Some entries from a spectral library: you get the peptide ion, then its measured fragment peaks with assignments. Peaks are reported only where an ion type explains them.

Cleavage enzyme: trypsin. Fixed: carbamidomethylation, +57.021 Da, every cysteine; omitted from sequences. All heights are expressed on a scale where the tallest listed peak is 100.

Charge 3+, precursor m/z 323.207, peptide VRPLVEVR
70.065(20) [imm P]
72.081(100) [imm V]
84.044(4) [imm E-H2O]
86.096(5) [imm L/I]
102.055(7) [imm E]
112.087(3) [imm R-NH3]
158.093(8) [y1-NH3]
175.119(17) [y1]
201.124(4) [internal VE-CO]
229.118(3) [internal VE]
239.150(16) [b2-NH3]
256.177(9) [b2]
257.159(1) [y2-NH3]
274.187(24) [y2]
385.218(7) [y3-H2O]
403.229(28) [y3]
438.319(19) [a4]
466.314(36) [b4]
502.300(6) [y4]
537.386(5) [a5]
565.381(1) [b5]
Assignment confidence: near certain

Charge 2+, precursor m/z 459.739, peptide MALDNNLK
84.081(21) [imm K-NH3]
86.096(100) [imm L/I]
87.056(2) [imm N]
88.039(1) [imm D]
104.053(29) [imm M]
129.102(20) [y1-H2O]
130.086(9) [y1-NH3]
147.113(11) [y1]
175.090(19) [a2]
203.085(13) [b2]
230.078(1) [internal DN]
260.196(2) [y2]
457.203(2) [internal LDNN]
488.281(5) [y4]
603.304(3) [y5]
716.396(8) [y6]
787.419(5) [y7]
Assignment confidence: near certain

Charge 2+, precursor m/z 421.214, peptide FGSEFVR
60.045(2) [imm S]
72.081(2) [imm V]
84.044(13) [imm E-H2O]
120.081(100) [imm F]
175.119(8) [y1]
177.102(8) [a2]
205.097(9) [b2]
217.082(2) [internal SE]
257.161(2) [y2-NH3]
274.187(2) [y2]
404.228(2) [y3-NH3]
550.300(3) [y4]
637.329(8) [y5]
676.339(2) [y6-H2O]
694.352(14) [y6]
Assignment confidence: near certain